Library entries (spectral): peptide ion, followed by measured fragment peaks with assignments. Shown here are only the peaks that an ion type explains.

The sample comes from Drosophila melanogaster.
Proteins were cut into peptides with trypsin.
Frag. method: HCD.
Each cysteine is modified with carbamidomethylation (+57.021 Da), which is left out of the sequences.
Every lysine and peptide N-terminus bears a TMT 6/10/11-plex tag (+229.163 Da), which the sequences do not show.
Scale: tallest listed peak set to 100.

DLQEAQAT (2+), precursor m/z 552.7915
<pre>
914.485 / 5 <b6>
786.421 / 36 <b5>
769.400 / 2 <b5-NH3>
758.427 / 10 <a5>
715.383 / 100 <b4>
698.358 / 7 <b4-NH3>
687.390 / 30 <a4>
586.341 / 80 <b3>
569.314 / 3 <b3-NH3>
558.347 / 13 <a3>
458.282 / 52 <b2>
430.288 / 11 <a2>
345.198 / 28 <b1>
301.151 / 7 <y3-H2O>
230.170 / 14 <intact tag>
201.087 / 4 <EA internal>
200.103 / 12 <AQ internal>
191.103 / 8 <y2>
183.077 / 7 <EA-H2O internal>
173.092 / 16 <y2-H2O>
172.109 / 5 <AQ-CO internal>
120.066 / 27 <y1>
</pre>
ID confidence: near certain